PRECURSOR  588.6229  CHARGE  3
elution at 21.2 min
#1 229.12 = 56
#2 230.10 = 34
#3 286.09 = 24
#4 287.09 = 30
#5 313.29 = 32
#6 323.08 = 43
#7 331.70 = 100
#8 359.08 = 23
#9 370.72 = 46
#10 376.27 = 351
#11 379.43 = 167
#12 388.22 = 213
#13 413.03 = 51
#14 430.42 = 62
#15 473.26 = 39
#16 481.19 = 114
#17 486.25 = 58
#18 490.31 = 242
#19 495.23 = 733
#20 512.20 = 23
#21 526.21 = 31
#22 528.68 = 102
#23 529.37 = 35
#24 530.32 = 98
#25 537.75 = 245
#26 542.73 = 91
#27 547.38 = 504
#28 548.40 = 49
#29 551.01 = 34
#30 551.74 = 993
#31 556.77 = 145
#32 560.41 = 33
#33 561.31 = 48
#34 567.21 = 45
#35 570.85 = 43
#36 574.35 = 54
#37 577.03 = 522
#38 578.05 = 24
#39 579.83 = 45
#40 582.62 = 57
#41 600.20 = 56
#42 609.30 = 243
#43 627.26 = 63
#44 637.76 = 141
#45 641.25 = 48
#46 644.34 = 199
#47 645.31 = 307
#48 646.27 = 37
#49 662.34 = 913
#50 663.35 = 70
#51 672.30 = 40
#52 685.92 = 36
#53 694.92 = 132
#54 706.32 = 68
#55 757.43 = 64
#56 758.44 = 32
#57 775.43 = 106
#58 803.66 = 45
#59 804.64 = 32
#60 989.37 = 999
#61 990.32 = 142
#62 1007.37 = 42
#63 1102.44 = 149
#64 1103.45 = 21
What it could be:
  (+229.16)-EAM(+15.99)ED(-18.01)GEIDGNK(+229.16) [0.70]
  (+229.16)-EAM(+15.99)E(-18.01)DGEIDGNK(+229.16) [0.15]
The doubt is over which residue is modified.
From protein: Nucleolin (NCL, P19338); Protein's organism: Homo sapiens
Interpreted peaks under the best match:
  376.27 y1
  490.31 y2
  547.38 y3
  662.34 y4
  331.70 y4^2
  775.43 y5
  388.22 y5^2
  481.19 y7^2
  706.32 b4
  989.37 b7
  495.23 b7^2
  1102.44 b8
  551.74 b8^2
  609.30 b9^2
  637.76 b10^2
  694.92 b11^2
  644.34 y4-H2O
  645.31 y4-NH3
  757.43 y5-H2O
  542.73 b8-H2O^2
  600.20 b9-H2O^2
  548.40 y3+i
  646.27 y4-NH3+i
  663.35 y4+i
  990.32 b7+i
  1103.45 b8+i

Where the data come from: The sample was taken from Homo sapiens. Sample conditions: run type: fraction series; strain: Jurkat; material: cells; health: T-cell acute lymphoblastic leukemia cell line; time: 4 hours; tmt channels: vehicle (DMSO) x3, ALV1 1 µM, ALV2 1 µM; fraction: 1. Protease used: trypsin. Acquisition details: instrument Orbitrap Fusion Lumos, fragmentation CID. The fragment scans are low resolution (about ±0.5 m/z).